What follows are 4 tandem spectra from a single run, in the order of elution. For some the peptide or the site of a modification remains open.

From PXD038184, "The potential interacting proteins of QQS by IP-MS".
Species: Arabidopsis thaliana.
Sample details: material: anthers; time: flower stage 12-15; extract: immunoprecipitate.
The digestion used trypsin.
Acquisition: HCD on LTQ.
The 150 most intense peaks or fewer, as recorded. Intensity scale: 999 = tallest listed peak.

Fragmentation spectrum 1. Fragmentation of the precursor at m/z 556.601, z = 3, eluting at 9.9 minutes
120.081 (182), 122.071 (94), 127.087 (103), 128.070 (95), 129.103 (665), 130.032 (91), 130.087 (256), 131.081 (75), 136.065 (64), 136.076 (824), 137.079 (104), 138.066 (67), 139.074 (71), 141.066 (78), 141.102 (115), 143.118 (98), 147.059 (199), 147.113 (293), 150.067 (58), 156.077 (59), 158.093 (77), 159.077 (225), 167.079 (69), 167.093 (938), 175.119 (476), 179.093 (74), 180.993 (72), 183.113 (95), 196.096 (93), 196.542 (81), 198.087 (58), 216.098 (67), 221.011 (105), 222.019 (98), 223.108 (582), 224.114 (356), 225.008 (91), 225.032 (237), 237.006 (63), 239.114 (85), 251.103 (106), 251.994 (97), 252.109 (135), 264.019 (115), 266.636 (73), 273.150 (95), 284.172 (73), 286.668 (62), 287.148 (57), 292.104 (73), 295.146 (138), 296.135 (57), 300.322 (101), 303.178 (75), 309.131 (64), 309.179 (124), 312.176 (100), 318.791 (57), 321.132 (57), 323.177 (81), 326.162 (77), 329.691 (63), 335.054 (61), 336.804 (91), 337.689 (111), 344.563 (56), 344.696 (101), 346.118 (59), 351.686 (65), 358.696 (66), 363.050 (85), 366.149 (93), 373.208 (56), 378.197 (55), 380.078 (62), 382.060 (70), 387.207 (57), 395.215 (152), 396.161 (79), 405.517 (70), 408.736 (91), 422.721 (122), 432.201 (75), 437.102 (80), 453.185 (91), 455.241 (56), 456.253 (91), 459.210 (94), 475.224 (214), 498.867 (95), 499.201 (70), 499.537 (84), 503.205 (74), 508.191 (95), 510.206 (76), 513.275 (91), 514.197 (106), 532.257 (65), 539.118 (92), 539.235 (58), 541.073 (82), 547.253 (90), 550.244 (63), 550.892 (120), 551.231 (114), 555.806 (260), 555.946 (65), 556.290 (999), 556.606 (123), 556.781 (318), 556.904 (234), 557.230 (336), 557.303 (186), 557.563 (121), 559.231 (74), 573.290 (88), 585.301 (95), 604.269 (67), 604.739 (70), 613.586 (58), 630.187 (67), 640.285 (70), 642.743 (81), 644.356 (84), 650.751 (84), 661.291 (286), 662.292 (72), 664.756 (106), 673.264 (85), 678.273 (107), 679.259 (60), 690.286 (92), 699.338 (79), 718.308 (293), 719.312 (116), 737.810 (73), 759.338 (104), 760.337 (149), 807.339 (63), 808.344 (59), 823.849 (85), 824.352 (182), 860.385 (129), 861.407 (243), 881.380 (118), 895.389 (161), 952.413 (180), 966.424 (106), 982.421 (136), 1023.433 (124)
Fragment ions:
- imm Y, 136.076
- imm Y isotope, 137.079
- y1-NH3+, 158.093
- a1+, 167.093
- y1+, 175.119
- b4++, 295.146
- b2+, 323.177
- b5++, 351.686
- b6-H2O++, 378.197
- b6++, 387.207
- b7++, 422.721
- y4+, 475.224
- y5+, 604.269
- y6+, 661.291
- y6+ isotope, 662.292
- y7-NH3+, 807.339
- y7-NH3+ isotope, 808.344
- y7+, 824.352
- y8+, 895.389
- y9+, 966.424
Likeliest peptide: H[Carbamidomethyl]KEHIAAYGEGNER - unlikely, 20%; or HKEHIAAYGE[Carbamidomethyl]GNER - unlikely, 20%; or HKEH[Carbamidomethyl]IAAYGEGNER - unlikely, 15%; or [Carbamidomethyl]-HKEHIAAYGEGNER - unlikely, 10%; or other - unlikely, 35%

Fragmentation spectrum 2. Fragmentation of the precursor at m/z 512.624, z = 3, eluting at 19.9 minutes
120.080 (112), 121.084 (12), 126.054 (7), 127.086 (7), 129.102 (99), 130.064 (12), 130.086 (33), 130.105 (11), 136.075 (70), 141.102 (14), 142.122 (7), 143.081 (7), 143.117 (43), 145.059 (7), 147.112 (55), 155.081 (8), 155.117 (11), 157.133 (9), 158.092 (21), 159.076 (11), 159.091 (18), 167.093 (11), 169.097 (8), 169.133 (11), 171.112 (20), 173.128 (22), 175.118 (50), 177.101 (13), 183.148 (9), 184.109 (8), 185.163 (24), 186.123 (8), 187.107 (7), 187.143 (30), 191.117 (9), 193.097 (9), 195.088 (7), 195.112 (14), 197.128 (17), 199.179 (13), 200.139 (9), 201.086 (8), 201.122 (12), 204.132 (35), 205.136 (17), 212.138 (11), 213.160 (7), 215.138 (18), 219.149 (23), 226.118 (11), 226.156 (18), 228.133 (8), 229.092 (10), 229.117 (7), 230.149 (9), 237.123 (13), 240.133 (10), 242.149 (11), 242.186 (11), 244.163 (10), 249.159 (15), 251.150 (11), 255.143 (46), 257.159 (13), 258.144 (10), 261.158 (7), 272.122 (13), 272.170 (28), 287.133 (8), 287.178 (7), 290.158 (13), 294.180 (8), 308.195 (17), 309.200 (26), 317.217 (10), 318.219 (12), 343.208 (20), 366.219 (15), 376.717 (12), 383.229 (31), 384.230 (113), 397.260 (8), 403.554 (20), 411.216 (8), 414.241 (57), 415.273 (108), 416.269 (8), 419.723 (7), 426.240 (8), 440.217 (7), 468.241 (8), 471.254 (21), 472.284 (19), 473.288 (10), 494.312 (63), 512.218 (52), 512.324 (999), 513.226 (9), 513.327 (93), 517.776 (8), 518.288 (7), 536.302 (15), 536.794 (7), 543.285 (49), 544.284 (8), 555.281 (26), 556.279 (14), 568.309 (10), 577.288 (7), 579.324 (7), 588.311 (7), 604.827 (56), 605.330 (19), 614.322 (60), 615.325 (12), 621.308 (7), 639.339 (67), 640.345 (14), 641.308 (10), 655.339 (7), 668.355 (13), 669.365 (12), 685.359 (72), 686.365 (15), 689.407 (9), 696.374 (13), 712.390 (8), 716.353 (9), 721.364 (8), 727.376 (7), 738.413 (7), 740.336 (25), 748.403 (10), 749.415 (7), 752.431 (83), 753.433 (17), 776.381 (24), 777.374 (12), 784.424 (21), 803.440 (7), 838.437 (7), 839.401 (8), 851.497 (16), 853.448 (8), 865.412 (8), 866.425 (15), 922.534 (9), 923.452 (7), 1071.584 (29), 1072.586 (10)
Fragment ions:
- b3-H2O++, 141.102
- y1-NH3+, 158.092
- b2-NH3+, 169.097
- y1+, 175.118
- b2+, 186.123
- AAP internal, 240.133
- VAA internal, 242.149
- y2-NH3+, 255.143
- AAE internal, 272.122
- y2+, 272.170
- y3+, 343.208
- b7++, 376.717
- y4+, 414.241
- b4+, 471.254
- y5+, 543.285
- y5+ isotope, 544.284
- b5+, 568.309
- y6+, 614.322
- y6+ isotope, 615.325
- b6+, 639.339
- b6+ isotope, 640.345
- y7+, 685.359
- y7+ isotope, 686.365
- b7+, 752.431
- b7+ isotope, 753.433
- y8+, 784.424
- b8+, 851.497
- b9+, 922.534
Likeliest peptide: KGLD[Carbamidomethyl]PALVAAEAAPR - possible, 60%; or [Carbamidomethyl]-KGLDPALVAAEAAPR - unlikely, 10%; or other - unlikely, 30%

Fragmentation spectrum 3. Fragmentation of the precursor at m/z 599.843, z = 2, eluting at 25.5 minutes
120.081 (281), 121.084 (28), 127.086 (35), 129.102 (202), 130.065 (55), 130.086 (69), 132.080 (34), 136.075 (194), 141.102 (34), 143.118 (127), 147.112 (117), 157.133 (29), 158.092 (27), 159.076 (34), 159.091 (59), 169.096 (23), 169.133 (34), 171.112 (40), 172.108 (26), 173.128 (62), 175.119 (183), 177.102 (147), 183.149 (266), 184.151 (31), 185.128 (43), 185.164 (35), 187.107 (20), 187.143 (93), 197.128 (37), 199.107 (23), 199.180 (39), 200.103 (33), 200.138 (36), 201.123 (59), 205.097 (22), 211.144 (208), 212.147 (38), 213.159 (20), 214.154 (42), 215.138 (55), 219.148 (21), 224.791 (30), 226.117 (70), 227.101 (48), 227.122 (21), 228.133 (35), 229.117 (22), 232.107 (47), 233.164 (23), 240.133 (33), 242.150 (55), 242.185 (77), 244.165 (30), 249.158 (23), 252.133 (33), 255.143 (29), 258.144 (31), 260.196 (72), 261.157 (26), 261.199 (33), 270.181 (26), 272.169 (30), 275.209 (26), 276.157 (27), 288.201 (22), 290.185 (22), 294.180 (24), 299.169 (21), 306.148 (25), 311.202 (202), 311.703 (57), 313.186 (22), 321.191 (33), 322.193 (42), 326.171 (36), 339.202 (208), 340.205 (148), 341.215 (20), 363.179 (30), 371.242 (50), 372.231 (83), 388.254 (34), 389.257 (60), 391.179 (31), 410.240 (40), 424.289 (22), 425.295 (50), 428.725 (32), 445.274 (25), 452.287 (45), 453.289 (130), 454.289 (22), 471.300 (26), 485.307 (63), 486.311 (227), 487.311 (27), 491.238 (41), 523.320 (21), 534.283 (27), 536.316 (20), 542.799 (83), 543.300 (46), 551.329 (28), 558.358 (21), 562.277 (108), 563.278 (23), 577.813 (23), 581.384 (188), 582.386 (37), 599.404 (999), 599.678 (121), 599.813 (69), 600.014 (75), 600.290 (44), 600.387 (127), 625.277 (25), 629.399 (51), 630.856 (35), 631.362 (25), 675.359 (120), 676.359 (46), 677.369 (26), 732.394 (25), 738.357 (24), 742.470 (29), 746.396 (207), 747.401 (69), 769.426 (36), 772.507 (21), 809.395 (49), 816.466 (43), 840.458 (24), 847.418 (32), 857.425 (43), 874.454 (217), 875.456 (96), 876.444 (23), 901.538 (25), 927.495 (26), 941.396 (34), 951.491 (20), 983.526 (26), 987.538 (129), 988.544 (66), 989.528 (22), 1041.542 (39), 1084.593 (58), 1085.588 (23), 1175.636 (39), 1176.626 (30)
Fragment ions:
- y1-NH3+, 158.092
- y1+, 175.119
- a2+, 183.149
- a2+ isotope, 184.151
- b2+, 211.144
- b2+ isotope, 212.147
- LAN internal, 299.169
- LQA internal, 313.186
- PLQ internal, 339.202
- PLQA internal, 410.240
- a4+, 424.289
- b4+, 452.287
- y4+, 491.238
- b5+, 523.320
- y10-NH3++, 534.283
- y10++, 542.799
- y10++ isotope, 543.300
- y5+, 562.277
- y5+ isotope, 563.278
- y6+, 675.359
- y6+ isotope, 676.359
- y7+, 746.396
- y7+ isotope, 747.401
- y8-NH3+, 857.425
- y8+, 874.454
- y8+ isotope, 875.456
- y9+, 987.538
- y9+ isotope, 988.544
- y10+, 1084.593
- y10+ isotope, 1085.588
Likeliest peptide: IPLQALANAMR picked at isotope +1 - confident, 99%

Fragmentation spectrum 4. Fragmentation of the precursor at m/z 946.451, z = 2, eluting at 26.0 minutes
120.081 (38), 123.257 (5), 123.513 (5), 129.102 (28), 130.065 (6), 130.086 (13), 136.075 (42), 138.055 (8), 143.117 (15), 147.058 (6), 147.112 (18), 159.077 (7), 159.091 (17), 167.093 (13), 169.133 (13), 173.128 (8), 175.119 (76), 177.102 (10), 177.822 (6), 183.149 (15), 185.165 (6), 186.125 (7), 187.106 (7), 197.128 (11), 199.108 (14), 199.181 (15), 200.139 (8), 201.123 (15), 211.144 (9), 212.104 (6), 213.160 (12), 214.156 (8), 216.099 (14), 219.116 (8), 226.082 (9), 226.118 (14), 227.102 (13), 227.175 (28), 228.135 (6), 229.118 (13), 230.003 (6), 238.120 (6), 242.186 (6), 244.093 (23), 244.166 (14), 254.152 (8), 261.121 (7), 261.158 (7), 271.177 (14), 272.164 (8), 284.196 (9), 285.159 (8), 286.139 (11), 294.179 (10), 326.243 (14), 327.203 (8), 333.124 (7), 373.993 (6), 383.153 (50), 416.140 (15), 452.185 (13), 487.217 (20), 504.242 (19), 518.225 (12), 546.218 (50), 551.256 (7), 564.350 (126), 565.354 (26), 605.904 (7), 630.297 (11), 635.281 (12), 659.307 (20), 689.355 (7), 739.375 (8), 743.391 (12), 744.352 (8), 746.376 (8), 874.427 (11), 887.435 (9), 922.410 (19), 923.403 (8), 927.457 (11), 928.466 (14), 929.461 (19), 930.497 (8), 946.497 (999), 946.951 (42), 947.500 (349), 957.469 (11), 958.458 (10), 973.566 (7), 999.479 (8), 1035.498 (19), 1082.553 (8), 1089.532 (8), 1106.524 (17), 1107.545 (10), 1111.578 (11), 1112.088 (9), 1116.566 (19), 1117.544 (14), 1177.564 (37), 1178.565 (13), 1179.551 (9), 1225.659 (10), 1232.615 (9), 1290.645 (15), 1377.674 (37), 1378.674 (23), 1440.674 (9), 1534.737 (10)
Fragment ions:
- y1-H2O+, 129.102
- y1-NH3+, 130.086
- y1+, 147.112
- a2+, 216.099
- b2-H2O+, 226.082
- b2+, 244.093
- b4+, 416.140
- y4-NH3+, 487.217
- y4+, 504.242
- y5+, 635.281
- y12++, 689.355
- y7+, 922.410
- y8+, 1035.498
- y9+, 1106.524
- y10+, 1177.564
- y10+ isotope, 1178.565
- y11+, 1290.645
- y12+, 1377.674
- y12+ isotope, 1378.674
Likeliest peptide: NEDGVSIAALC[Propionamide]LMNQDK - likely, 75%; or other - unlikely, 25%